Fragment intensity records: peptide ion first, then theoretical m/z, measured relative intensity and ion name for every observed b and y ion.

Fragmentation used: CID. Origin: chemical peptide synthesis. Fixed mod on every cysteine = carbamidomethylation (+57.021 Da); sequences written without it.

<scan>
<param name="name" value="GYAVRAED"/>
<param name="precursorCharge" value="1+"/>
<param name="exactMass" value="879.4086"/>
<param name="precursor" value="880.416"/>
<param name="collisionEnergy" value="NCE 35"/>
<m_z>292.1292 391.1976 490.2256 547.2987 589.2940 618.3358 660.3311 747.3784 823.3945</m_z>
<y>60 30 30 270 30 90 50 1000 10</y>
<ann>"b3+" "b4+" "y4+" "b5+" "y5+" "b6+" "y6+" "b7+" "y7+"</ann>
</scan>

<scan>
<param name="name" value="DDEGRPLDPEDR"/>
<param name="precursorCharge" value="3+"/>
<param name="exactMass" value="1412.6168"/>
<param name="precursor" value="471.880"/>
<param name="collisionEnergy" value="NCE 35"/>
<m_z>175.1190 231.0612 258.6243 290.1459 316.1377 360.1038 392.1852 419.1885 421.2061 449.6987 499.2567 516.2413 527.7675 573.2263 592.2888 631.2682 649.8022 783.3632 898.3901</m_z>
<y>20 200 260 30 50 100 40 30 60 120 40 270 460 30 1000 60 40 10 50</y>
<ann>"y1+" "b2+" "y4++" "y2+" "y5++" "b3+" "b7++" "y3+" "y7++" "b8++" "y8++" "y4+" "y9++" "b5+" "y10++" "y5+" "y11++" "b7+" "b8+"</ann>
</scan>

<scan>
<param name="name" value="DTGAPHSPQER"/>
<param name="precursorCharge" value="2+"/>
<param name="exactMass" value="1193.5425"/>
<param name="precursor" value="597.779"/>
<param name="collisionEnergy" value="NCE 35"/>
<m_z>175.1190 217.0819 274.1034 333.6457 345.1405 377.1855 382.1721 425.7119 432.2201 442.1932 461.2305 489.7412 510.7227 529.2729 540.2651 579.2521 616.3049 666.2842 753.3638 763.3369 850.4166 978.4752 1020.4381</m_z>
<y>37 12 98 12 110 159 98 1000 12 49 98 329 85 317 951 988 524 183 122 49 756 49 37</y>
<ann>"y1+" "b2+" "b3+" "b7++" "b4+" "y6++" "b8++" "y7++" "y3+" "b5+" "y8++" "y9++" "b10++" "y4+" "y10++" "b6+" "y5+" "b7+" "y6+" "b8+" "y7+" "y9+" "b10+"</ann>
</scan>

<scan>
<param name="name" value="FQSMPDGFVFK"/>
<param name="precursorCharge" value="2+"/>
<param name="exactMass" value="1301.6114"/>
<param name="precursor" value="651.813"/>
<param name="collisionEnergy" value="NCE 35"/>
<m_z>276.1343 294.1812 356.6869 363.1663 393.2496 494.2068 540.3181 597.3395 763.3079 809.4192 940.4597 1009.4448 1027.4917</m_z>
<y>947 79 79 237 53 184 26 105 53 1000 132 53 737</y>
<ann>"b2+" "y2+" "y6++" "b3+" "y3+" "b4+" "y4+" "y5+" "b7+" "y7+" "y8+" "b9+" "y9+"</ann>
</scan>

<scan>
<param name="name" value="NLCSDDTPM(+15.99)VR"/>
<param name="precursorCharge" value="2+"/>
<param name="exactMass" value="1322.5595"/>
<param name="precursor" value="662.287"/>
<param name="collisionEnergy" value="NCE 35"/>
<m_z>228.1343 274.1874 388.1649 421.2228 475.1969 518.2755 548.7235 590.2239 605.2656 619.3232 705.2509 734.3502 806.2985 849.3771 936.4091 1050.3867 1096.4398 1149.4551</m_z>
<y>150 40 320 20 60 1000 890 150 120 400 190 270 430 330 940 20 890 130</y>
<ann>"b2+" "y2+" "b3+" "y3+" "b4+" "y4+" "y9++" "b5+" "y10++" "y5+" "b6+" "y6+" "b7+" "y7+" "y8+" "b9+" "y9+" "b10+"</ann>
</scan>

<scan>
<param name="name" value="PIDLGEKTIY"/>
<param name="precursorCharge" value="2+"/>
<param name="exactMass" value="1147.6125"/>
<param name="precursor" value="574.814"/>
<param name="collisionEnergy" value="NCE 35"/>
<m_z>182.0812 211.1441 295.1652 326.1711 327.1789 355.6896 377.2107 396.2129 412.2316 427.7346 439.2551 484.2766 496.2766 524.3079 526.2871 625.3192 653.3505 710.3719 753.4141 823.4560 854.4618 938.4829 967.5459 1051.5670</m_z>
<y>209 233 163 512 93 23 47 47 70 279 372 535 279 233 116 582 140 442 256 209 442 1000 977 47</y>
<ann>"y1+" "b2+" "y2+" "b3+" "y5++" "y6++" "b7++" "y3+" "y7++" "b8++" "b4+" "b9++" "b5+" "y4+" "y9++" "b6+" "y5+" "y6+" "b7+" "y7+" "b8+" "y8+" "b9+" "y9+"</ann>
</scan>

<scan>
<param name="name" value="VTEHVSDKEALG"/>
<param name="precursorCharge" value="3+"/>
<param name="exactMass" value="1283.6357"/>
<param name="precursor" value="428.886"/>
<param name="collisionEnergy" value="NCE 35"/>
<m_z>189.1234 201.1234 234.1161 260.1605 283.6503 316.6661 327.1663 330.1660 360.1821 384.6798 389.2031 409.7163 448.7273 467.2249 478.2458 513.2485 517.2980 542.7671 548.7671 566.2933 593.2910 605.3091 632.3250 653.3253 719.3570 768.3522 818.4254</m_z>
<y>30 120 20 10 40 20 60 20 40 80 60 240 10 90 70 30 30 670 130 50 1000 390 60 10 110 20 30</y>
<ann>"y2+" "b2+" "b4++" "y3+" "b5++" "y6++" "b6++" "b3+" "y7++" "b7++" "y4+" "y8++" "b8++" "b4+" "y9++" "b9++" "y5+" "y10++" "b10++" "b5+" "y11++" "b11++" "y6+" "b6+" "y7+" "b7+" "y8+"</ann>
</scan>

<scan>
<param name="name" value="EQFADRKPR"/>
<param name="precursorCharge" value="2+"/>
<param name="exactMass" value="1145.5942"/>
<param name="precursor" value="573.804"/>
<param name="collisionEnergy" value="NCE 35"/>
<m_z>175.1190 258.1085 272.1717 278.6875 336.2010 371.7196 400.2667 405.1768 438.2221 445.2538 486.7485 509.2831 556.3678 591.2409 671.3947 747.3420 875.4370 972.4897</m_z>
<y>30 30 90 400 10 20 120 20 20 50 30 360 1000 40 10 70 70 50</y>
<ann>"y1+" "b2+" "y2+" "y4++" "y5++" "y6++" "y3+" "b3+" "b7++" "y7++" "b8++" "y8++" "y4+" "b5+" "y5+" "b6+" "b7+" "b8+"</ann>
</scan>

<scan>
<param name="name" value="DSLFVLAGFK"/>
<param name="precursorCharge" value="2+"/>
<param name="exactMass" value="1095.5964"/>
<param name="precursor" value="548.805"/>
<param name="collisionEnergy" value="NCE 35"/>
<m_z>203.0663 294.1812 316.1503 351.2027 391.2340 422.2398 447.7760 463.2187 491.2920 535.3239 562.2871 634.3923 675.3712 746.4083 781.4607 803.4298 894.5447 950.4982</m_z>
<y>60 40 190 290 20 280 230 340 10 400 170 670 190 230 1000 50 230 160</y>
<ann>"b2+" "y2+" "b3+" "y3+" "y7++" "y4+" "y8++" "b4+" "y9++" "y5+" "b5+" "y6+" "b6+" "b7+" "y7+" "b8+" "y8+" "b9+"</ann>
</scan>

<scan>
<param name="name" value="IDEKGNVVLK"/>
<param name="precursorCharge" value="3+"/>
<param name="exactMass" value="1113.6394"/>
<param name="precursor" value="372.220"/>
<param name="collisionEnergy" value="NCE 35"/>
<m_z>147.1128 229.1183 229.6705 260.1969 329.1638 358.1609 359.2653 379.2502 428.2322 443.7715 458.3337 486.2558 501.2849 572.3766 629.3981</m_z>
<y>30 60 10 20 10 30 50 20 50 210 40 70 1000 50 20</y>
<ann>"y1+" "b2+" "y4++" "y2+" "b6++" "b3+" "y3+" "y7++" "b8++" "y8++" "y4+" "b4+" "y9++" "y5+" "y6+"</ann>
</scan>